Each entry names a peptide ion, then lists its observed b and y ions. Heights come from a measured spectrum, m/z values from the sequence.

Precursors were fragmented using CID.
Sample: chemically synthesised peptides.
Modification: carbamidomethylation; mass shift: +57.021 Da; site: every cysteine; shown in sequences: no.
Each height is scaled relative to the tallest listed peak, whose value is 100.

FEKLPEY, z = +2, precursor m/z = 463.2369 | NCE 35
182.081	79	y1
277.118	46	b2
308.179	4	b5^2
311.124	4	y2
372.700	23	b6^2
389.703	6	y6^2
405.213	19	b3
408.177	38	y3
518.297	29	b4
521.261	10	y4
615.350	6	b5
649.356	100	y5
744.393	88	b6
778.398	12	y6

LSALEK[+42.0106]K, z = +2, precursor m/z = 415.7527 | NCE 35
147.113	2	y1
201.123	32	b2
272.160	7	b3
315.695	7	y5^2
317.218	12	y2
359.211	2	y6^2
385.245	8	b4
446.261	26	y3
514.287	4	b5
559.345	26	y4
630.382	100	y5
684.393	4	b6
717.414	27	y6

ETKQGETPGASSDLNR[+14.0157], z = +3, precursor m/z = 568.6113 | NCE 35
189.135	1	y1
244.129	1	b4^2
303.178	5	y2
309.664	3	y5^2
353.180	6	y6^2
387.685	1	b7^2
388.698	1	y7^2
416.262	10	y3
417.209	4	y8^2
464.722	4	b9^2
465.736	100	y9^2
487.251	1	b4
500.241	12	b10^2
516.259	42	y10^2
531.289	27	y4
544.273	18	b5
587.273	3	b12^2
609.291	2	y12^2
618.321	29	y5
644.786	8	b13^2
673.315	10	b6
701.328	2	b14^2
705.353	36	y6
737.368	6	y14^2
758.350	5	b15^2
774.363	21	b7
776.390	4	y7
833.411	8	y8
871.416	1	b8
928.437	1	b9
930.464	6	y9
999.474	2	b10

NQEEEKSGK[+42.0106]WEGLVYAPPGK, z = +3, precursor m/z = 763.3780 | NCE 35
243.109	1	b2
301.187	3	y3
372.151	1	b3
398.240	42	y4
469.277	5	y5
501.194	2	b4
536.749	1	b9^2
608.822	1	y11^2
630.237	6	b5
632.340	14	y6
694.310	7	b11^2
722.821	2	b12^2
731.409	10	y7
779.363	6	b13^2
828.897	15	b14^2
829.949	9	y15^2
844.493	3	y8
845.364	1	b7
894.470	1	y16^2
901.514	7	y9
902.385	7	b8
910.429	11	b15^2
945.947	100	b16^2
958.991	1	y17^2
994.473	3	b17^2
1023.513	7	y18^2
1030.557	2	y10
1071.510	2	b19^2
1072.491	3	b9

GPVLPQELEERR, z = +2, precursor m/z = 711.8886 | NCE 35
254.150	16	b3
331.220	25	y2
367.234	10	b4
460.263	21	y3
464.287	2	b5
480.249	2	y7^2
528.775	66	y8^2
585.317	42	y9^2
589.305	4	y4
592.345	2	b6
624.833	2	b11^2
634.852	24	y10^2
683.378	9	y11^2
702.389	100	y5
721.388	4	b7
831.432	4	y6
834.472	2	b8
959.490	2	y7
963.515	13	b9
1056.543	37	y8
1092.557	18	b10
1169.627	5	y9
1248.658	22	b11

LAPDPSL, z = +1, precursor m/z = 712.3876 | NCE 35
316.187	25	y3
397.208	3	b4
431.214	1	y4
494.261	1	b5
528.266	100	y5
581.293	3	b6
599.304	2	y6

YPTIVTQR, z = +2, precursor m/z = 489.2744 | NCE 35
175.119	4	y1
261.123	24	b2
303.178	4	y2
308.692	2	y5^2
359.216	7	y6^2
362.171	10	b3
404.225	28	y3
407.743	100	y7^2
475.255	12	b4
503.294	78	y4
574.324	7	b5
616.378	29	y5
675.371	2	b6
717.425	65	y6
803.430	3	b7
814.478	8	y7

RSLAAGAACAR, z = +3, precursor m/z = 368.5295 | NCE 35
175.119	4	y1
203.597	6	y3^2
214.634	1	b4^2
239.116	35	y4^2
246.156	10	y2
250.153	7	b5^2
274.634	19	y5^2
278.664	19	b6^2
303.145	50	y6^2
314.182	87	b7^2
338.663	12	y7^2
349.701	67	b8^2
357.224	9	b3
406.187	78	y3
428.262	21	b4
429.716	15	b9^2
430.724	2	y9^2
465.235	6	b10^2
477.224	100	y4
499.299	33	b5
548.261	10	y5
556.320	41	b6
605.282	10	y6
627.357	33	b7
698.394	4	b8